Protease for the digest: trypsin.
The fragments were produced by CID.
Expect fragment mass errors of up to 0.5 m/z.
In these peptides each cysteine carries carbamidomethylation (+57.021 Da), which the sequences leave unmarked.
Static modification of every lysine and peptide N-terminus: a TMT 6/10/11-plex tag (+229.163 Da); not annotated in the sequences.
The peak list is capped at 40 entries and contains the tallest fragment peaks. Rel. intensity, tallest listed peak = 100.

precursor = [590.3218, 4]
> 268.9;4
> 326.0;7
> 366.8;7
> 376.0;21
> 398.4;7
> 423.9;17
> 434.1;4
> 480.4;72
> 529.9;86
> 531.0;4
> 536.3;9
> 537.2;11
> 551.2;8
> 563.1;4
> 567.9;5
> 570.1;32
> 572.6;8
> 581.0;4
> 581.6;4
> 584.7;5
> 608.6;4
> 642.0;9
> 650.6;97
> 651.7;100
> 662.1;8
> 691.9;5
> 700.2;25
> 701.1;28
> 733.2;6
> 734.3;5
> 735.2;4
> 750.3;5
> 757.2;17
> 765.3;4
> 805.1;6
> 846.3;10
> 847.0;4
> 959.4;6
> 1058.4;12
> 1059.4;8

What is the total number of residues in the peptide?
It contains 18 residues.

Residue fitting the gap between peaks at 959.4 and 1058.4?
Difference 99.0, in line with valine (V) (residue mass 99.1).

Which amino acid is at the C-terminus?
Lysine [K].

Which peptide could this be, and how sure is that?
1. SSEEALIVPPDAVAVDCK, 0.99

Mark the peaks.
y3^2 = 326.0, y1 or a2 = 376.0, b6^2 = 423.9, b7^2 = 480.4, b8^2 = 529.9, y2 = 536.3, y10-H2O^2 or y10-NH3^2 = 642.0, y10^2 = 650.6, b4 = 662.1, y11^2 = 700.2, y4 = 750.3, y12^2 = 757.2, b6 = 846.3, b7 = 959.4, b8 = 1058.4, b8+i = 1059.4

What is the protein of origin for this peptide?
Integral membrane protein 2B (Itm2b, O89051, Mus musculus), residues 22 to 39.

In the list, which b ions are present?
b4, b6, b7 and b8.

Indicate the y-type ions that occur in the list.
y2, y3, y4, y10, y11 and y12.

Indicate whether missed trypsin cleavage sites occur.
Missed sites: 0.